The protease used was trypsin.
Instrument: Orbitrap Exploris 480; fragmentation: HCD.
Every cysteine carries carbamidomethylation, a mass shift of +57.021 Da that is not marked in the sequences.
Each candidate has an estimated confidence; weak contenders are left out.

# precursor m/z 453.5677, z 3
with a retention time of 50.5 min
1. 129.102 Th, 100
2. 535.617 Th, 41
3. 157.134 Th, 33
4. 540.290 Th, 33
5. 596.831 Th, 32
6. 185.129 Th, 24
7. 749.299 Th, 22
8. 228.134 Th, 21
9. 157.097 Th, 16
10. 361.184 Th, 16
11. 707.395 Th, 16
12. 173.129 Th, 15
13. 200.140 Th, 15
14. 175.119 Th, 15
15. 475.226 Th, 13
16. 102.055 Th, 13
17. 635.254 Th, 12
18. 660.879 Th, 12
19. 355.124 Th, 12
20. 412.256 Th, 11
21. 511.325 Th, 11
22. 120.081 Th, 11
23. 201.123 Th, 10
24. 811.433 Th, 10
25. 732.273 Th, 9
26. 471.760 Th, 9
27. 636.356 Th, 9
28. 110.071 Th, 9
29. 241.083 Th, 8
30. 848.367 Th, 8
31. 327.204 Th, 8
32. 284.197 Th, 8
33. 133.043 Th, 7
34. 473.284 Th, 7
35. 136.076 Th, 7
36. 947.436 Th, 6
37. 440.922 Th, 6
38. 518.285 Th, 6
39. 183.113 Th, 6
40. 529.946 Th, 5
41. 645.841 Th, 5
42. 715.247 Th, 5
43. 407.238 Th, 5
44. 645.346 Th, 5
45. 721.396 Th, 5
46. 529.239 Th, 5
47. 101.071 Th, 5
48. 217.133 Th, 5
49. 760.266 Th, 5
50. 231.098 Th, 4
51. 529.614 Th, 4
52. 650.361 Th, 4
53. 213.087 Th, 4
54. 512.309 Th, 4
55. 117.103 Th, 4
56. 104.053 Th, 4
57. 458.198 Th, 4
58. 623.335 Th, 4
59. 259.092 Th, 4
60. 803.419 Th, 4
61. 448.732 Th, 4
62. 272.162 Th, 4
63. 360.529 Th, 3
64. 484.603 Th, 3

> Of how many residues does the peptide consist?
The peptide is 12 residues long.

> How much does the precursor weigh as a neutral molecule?
Subtract 1.00728 from the m/z and multiply the result by 3: 1357.681 Da.

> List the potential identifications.
1) ALVQVVNCNGER | 0.99

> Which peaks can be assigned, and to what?
101.071 imm(Q)
102.055 imm(E)
133.043 imm(C(cam))
157.134 a2+
175.119 y1+
185.129 b2+
284.197 b3+
327.204 VQV internal
361.184 y3+
412.256 b4+
458.198 y4-NH3+
475.226 y4+
511.325 b5+
635.254 y5+
732.273 y6-NH3+
749.299 y6+
848.367 y7+
947.436 y8+

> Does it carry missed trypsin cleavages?
Zero.